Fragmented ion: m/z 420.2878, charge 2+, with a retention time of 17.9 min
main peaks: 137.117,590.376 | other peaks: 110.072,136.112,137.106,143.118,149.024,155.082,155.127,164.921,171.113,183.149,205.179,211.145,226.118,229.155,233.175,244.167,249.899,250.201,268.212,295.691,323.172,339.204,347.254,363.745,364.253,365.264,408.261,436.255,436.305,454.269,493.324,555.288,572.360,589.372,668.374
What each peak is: [(155.13, "y1 +K[+8.0142]"), (365.26, "y3 +IP"), (436.31, "y4 +A"), (493.32, "y5 +G"), (590.38, "y6 +P"), (295.69, "y6^2"), (250.20, "b2 +K[+8.0142]I"), (347.25, "b3 +P"), (137.12, "y1-18"), (233.18, "b2-17"), (229.16, "b5-18^2"), (226.12, "internal-PGA"), (339.20, "internal-IPGA"), (436.26, "internal-PGAIP")]
Peptide: K[+8.0142]IPGAIPK[+8.0142]
Assignment confidence: 0.45

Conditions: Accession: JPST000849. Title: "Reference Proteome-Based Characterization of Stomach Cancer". The biological source of the sample is Homo sapiens. Sample conditions: strain: SNU-1; material: cells; health: stomach cancer; fraction: fraction 7. The protease used was trypsin. Run on Q Exactive, fragmented with HCD.